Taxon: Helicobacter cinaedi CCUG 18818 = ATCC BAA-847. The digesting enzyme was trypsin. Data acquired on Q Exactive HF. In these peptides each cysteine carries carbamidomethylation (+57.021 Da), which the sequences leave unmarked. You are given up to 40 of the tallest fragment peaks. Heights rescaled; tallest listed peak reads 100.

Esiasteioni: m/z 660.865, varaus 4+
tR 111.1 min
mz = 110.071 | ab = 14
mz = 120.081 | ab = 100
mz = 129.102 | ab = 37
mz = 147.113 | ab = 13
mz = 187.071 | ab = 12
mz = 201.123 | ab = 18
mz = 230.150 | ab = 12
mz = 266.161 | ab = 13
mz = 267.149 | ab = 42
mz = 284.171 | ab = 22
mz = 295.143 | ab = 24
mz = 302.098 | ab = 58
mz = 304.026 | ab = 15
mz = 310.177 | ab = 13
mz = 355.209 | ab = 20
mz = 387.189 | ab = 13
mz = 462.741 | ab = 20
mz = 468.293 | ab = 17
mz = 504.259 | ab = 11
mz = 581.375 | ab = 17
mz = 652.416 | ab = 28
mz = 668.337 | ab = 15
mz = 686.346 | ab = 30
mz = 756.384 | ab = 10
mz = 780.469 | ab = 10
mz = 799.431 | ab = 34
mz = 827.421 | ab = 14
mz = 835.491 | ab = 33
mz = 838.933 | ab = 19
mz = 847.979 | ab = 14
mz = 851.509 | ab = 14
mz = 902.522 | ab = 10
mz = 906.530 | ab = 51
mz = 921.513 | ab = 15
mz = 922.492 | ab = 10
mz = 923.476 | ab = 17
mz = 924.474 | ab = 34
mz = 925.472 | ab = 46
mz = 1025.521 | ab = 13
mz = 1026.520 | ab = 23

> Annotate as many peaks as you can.
147.113 [y1] | 284.171 [y2] | 355.209 [y3] | 468.293 [y4] | 581.375 [y5] | 652.416 [y6] | 780.469 [y7] | 851.509 [y8] | 847.979 [y16(2+)] | 921.513 [y17(2+)] | 686.346 [b7] | 799.431 [b8] | 838.933 [b16(2+)] | 129.102 [y1-18] | 266.161 [y2-18] | 267.149 [y2-17] | 668.337 [b7-18] | 201.123 [int. SI] | 230.150 [int. TK] | 110.071 [imm(H)] | 120.081 [imm(F)]

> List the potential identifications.
KVGANDTLFGSITKDEIAQALLAHK 0.99